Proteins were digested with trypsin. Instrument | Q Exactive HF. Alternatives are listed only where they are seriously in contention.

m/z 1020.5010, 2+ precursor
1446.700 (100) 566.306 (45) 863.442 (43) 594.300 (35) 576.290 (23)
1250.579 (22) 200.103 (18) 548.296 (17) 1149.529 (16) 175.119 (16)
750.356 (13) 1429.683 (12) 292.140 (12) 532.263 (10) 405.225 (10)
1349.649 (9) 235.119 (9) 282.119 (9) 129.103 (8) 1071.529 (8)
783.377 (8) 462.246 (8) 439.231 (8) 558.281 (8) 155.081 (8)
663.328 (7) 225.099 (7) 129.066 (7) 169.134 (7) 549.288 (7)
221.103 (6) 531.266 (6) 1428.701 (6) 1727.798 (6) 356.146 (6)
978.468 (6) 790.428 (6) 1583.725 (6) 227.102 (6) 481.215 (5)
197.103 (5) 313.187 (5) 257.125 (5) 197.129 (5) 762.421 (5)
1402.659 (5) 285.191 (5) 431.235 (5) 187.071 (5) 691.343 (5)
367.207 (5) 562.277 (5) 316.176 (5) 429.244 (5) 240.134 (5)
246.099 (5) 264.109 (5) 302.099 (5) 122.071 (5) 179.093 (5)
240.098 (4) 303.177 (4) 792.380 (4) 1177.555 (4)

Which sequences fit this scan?
GAALGSHPVTGNDLSTMQQR (0.95)

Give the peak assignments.
129.066 b2, 169.134 internal-PV-CO, 175.119 y1, 197.103 internal-SH-CO, 197.129 internal-PV, 200.103 b3, 225.099 internal-SH, 235.119 internal-HP, 257.125 internal-QQ, 264.109 internal-GSH-H2O, 282.119 internal-GSH, 285.191 a4, 303.177 y2, 313.187 b4, 431.235 y3, 439.231 b6-H2O, 562.277 y4, 566.306 a7, 576.290 b7-H2O, 594.300 b7, 663.328 y5, 750.356 y6, 762.421 a9, 783.377 y14-H2O^2+, 790.428 b9, 792.380 y14^2+, 863.442 y7, 978.468 y8, 1149.529 y10, 1177.555 b13, 1250.579 y11, 1349.649 y12, 1428.701 y13-H2O, 1429.683 y13-NH3, 1446.700 y13, 1727.798 y16